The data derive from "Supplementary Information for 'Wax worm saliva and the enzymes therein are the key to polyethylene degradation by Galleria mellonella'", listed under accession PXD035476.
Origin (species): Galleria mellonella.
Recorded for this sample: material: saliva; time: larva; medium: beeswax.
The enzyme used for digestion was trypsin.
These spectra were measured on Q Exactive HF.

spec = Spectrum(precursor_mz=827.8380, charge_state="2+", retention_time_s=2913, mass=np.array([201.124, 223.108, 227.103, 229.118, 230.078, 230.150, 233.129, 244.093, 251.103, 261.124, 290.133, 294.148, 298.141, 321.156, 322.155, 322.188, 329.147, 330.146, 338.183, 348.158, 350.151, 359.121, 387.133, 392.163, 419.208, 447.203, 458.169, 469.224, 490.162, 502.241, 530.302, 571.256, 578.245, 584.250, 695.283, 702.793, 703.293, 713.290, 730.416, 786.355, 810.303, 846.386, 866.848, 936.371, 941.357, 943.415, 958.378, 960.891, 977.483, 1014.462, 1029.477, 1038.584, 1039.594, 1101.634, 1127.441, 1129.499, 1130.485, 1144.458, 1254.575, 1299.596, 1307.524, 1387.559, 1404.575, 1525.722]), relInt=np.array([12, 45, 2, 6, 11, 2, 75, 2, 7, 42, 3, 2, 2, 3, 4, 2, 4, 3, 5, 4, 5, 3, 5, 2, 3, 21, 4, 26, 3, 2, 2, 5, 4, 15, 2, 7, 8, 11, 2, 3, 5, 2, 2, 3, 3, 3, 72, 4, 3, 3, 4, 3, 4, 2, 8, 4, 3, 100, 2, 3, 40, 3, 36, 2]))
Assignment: SYPYWMNEDMYR
Conf.: high
Mods: none
Theoretical neutral mass: 1653.6592 Da
Precursor mass error: +1.4 ppm
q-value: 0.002
From protein: Basic juvenile hormone-suppressible protein 1 (LOC113509921, A0A6J1WF64)
Taxon: Galleria mellonella
Neutral mass: 1653.661 Da
Cleavage: one end was not made by the enzyme
Residues whose order the peaks leave open: S1-Y2, M6-N7, Y11-R12
Annotated peaks: a2 at 223.108, YP-CO internal at 233.129, NE internal at 244.093, b2 at 251.103, YP internal at 261.124, y2-NH3 at 321.156, YW-CO internal at 322.155, b3-H2O at 330.146, y2 at 338.183, b3 at 348.158, YW internal at 350.151, NED internal at 359.121, PYW internal at 447.203, y3 at 469.224, MNED internal at 490.162, PYWM internal at 578.245, y4 at 584.250, y5-H2O at 695.283, y10^2 at 702.793, y10^2 iso1 at 703.293, y5 at 713.290, y7-NH3 at 941.357, y7 at 958.378, y8-NH3 at 1127.441, y8 at 1144.458, y9 at 1307.524, y10-NH3 at 1387.559, y10 at 1404.575